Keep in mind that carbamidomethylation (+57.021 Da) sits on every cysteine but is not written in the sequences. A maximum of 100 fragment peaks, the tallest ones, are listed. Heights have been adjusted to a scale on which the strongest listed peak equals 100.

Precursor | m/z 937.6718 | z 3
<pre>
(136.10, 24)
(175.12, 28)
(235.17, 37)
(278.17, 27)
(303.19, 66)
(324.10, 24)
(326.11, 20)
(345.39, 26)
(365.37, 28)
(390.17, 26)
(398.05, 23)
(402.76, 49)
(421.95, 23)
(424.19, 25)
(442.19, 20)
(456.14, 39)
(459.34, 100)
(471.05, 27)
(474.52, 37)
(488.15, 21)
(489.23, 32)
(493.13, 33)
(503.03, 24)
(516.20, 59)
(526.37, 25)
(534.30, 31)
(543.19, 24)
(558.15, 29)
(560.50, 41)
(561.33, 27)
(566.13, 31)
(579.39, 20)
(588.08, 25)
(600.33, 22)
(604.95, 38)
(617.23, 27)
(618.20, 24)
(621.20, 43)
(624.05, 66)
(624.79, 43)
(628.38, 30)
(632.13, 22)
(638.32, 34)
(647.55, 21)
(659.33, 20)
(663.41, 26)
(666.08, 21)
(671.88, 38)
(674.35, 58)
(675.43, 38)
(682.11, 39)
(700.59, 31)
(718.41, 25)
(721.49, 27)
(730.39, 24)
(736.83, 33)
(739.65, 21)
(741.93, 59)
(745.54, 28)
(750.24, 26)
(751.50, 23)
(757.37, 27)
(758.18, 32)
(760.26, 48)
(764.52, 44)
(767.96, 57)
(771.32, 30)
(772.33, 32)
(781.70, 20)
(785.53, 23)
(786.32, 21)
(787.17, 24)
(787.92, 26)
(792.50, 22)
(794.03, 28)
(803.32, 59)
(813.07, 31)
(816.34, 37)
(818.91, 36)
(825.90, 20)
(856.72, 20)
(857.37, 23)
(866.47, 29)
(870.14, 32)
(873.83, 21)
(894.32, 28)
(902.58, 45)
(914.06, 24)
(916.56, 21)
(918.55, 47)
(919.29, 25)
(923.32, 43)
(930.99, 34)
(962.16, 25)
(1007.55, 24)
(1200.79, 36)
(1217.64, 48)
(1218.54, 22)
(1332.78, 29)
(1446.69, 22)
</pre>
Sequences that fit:
1) M[Oxidation]SACNSNENNENDDS[Phospho]DDENTGVQR, strong
2) M[Oxidation]SACNS[Phospho]NENNENDDSDDENTGVQR, very weak
The fragments leave the site open.
PTMs: oxidation on M1 and phosphorylation on S15 | Formula: C99H156N35O55PS2 | Calculated monoisotopic mass: 2809.9665 Da | Explained intensity: 21% | Bond coverage: 10 of 23 | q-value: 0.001 | Source protein: PHO85 cyclin-6 (PCL6, P40038) | Species: Saccharomyces cerevisiae | Order not shown by the fragments: A3-N9, N10-D16, G21-V22
Explained peaks, taking the likeliest candidate: y1 at 175.12 | y2 at 303.19 | y4 at 459.34 | y5 at 560.50 | y6 at 674.35 | y7 at 803.32 | y8 at 918.55 | y15 2+ at 894.32 | y23 2+ at 1332.78 | b2 at 235.17 | y7-H2O at 785.53 | y11-H3PO4 at 1217.64 | y13-H3PO4 at 1446.69 | y16-H3PO4 2+ at 902.58 | a3 at 278.17 | y11-H3PO4 isotope at 1218.54

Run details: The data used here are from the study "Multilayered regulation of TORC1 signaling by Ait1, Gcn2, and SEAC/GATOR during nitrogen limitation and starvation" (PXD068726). Derived from Saccharomyces cerevisiae. Protein cleavage by trypsin. Measurements were performed with Orbitrap Fusion Lumos as the instrument. Fragment tolerance: 0.5 m/z.